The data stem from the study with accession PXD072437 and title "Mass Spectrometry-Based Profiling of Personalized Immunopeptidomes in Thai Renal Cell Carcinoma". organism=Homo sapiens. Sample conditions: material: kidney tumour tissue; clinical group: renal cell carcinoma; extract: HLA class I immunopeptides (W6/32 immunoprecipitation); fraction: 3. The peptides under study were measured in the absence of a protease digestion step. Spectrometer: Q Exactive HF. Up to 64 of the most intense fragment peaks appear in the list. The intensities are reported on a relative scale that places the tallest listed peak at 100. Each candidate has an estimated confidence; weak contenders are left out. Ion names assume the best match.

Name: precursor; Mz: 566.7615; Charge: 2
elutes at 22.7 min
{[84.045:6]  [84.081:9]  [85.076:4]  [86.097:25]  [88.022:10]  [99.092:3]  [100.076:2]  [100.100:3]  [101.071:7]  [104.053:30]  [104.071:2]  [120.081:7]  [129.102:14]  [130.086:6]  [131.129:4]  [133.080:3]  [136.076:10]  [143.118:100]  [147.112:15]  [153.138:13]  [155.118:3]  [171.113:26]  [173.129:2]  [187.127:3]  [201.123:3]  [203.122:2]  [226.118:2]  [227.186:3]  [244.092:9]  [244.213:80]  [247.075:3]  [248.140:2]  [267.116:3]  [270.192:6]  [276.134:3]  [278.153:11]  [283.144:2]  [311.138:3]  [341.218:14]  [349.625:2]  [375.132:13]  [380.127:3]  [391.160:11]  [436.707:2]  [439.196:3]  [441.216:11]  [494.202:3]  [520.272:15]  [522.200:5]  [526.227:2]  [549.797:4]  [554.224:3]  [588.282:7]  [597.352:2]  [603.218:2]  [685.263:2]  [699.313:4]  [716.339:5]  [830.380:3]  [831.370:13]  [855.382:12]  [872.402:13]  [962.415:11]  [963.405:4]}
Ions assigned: 143.118 -> a(2); 104.053 -> imm(M); 171.113 -> b(2); 147.112 -> y(1); 129.102 -> y(1)-H2O; 375.132 -> int(MDQ); 831.370 -> y(6); 441.216 -> y(3); 962.415 -> y(7); 391.160 -> int(DQF); 278.153 -> y(2); 136.076 -> imm(Y); 84.081 -> imm(K-NH3); 244.092 -> int(DQ); 101.071 -> imm(Q); 120.081 -> imm(F); 588.282 -> y(4); 130.086 -> y(1)-NH3; 84.045 -> imm(Q-NH3); 716.339 -> y(5); 522.200 -> int(MDQF); 699.313 -> y(5)-NH3; 963.405 -> y(7)+i; 554.224 -> int(DQFY); 439.196 -> int(QFY); 311.138 -> int(FY); 247.075 -> int(MD); 276.134 -> int(QF); 283.144 -> int(FY-CO); 248.140 -> int(QF-CO)
Assignment: AVMDQFYMK [0.99]
Modified residues: none; Monoisotopic mass: 1131.5093 Da; Mass error: -0.7 ppm; Explained intensity: 58%; Bond coverage: 7 of 8; Source protein: S-adenosylmethionine decarboxylase proenzyme (AMD1, P17707); Residues: 187-195; Precursor neutral mass: 1131.508 Da; Stretches of unproven order: A1-V2